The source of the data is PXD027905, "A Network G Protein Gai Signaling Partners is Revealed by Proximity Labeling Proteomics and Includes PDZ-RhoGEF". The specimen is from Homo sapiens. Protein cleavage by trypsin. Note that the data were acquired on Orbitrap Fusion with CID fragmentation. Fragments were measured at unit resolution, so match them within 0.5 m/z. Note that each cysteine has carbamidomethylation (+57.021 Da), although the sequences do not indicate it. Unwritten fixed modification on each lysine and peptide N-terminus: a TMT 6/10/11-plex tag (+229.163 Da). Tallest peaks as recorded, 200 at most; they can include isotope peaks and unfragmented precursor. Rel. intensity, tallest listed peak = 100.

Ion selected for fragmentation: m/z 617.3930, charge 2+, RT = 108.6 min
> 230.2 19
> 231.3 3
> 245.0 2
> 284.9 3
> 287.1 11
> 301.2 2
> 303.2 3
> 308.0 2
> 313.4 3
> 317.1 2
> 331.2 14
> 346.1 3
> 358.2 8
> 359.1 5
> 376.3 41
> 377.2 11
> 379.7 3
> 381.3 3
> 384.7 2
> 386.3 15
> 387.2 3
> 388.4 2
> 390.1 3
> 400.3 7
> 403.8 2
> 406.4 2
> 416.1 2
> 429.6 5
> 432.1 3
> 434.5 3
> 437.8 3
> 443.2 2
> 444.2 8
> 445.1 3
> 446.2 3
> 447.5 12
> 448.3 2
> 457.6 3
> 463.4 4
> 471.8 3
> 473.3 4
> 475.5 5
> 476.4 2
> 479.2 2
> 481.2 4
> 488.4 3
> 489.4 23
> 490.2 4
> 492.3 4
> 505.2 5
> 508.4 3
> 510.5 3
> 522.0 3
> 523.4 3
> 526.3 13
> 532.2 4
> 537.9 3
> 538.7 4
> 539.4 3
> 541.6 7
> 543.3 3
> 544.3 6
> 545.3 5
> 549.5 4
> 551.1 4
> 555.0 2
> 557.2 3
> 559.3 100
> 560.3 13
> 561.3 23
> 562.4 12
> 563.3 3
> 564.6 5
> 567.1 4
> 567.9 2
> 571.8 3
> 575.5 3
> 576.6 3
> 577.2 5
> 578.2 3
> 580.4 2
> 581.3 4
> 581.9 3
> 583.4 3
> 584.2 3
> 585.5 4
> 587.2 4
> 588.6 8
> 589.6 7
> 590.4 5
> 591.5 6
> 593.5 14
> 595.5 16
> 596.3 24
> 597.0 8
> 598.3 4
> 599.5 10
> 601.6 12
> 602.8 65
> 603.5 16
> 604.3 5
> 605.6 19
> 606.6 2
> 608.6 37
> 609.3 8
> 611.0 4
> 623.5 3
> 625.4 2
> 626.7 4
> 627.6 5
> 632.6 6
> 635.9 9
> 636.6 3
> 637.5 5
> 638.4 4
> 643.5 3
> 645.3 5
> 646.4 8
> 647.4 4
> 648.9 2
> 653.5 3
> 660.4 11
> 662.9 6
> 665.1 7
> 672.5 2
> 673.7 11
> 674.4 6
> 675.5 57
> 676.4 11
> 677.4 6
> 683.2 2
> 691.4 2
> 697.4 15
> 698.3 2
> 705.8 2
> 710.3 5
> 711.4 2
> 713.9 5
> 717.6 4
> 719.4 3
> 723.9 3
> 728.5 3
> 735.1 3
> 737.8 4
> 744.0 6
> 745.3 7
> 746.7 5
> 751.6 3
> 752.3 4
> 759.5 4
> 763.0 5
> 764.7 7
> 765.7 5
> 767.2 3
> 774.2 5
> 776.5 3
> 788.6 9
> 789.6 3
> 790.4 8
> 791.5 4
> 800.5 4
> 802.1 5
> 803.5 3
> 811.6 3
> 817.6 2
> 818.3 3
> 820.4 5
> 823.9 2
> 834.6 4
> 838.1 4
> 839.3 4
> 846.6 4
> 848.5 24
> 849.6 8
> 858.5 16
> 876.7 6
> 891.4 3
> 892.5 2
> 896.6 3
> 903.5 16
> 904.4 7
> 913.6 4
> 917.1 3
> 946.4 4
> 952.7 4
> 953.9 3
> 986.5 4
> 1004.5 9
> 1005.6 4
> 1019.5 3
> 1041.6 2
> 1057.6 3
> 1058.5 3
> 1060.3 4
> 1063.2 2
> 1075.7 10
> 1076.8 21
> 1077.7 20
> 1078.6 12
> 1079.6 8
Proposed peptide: TLDSVLK [98%]
Molecular formula: C50[13C]8H102N10[15N]2O16
Precursor error: -2.5 ppm
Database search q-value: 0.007
Annotation: 376.3 y1+ +K, 489.4 y2+ +L, 675.5 y4+ +SV, 790.4 y5+ +D, 903.5 y6+ +L, 331.2 b1+ +T, 559.3 b3+ +LD, 646.4 b4+ +S, 858.5 b6+ +VL, 303.2 a1+, 608.6 precursor-H2O++, 377.2 y1+ iso1, 490.2 y2+ iso1, 560.3 b3+ iso1, 647.4 b4+ iso1, 676.4 y4+ iso1, 791.5 y5+ iso1, 904.4 y6+ iso1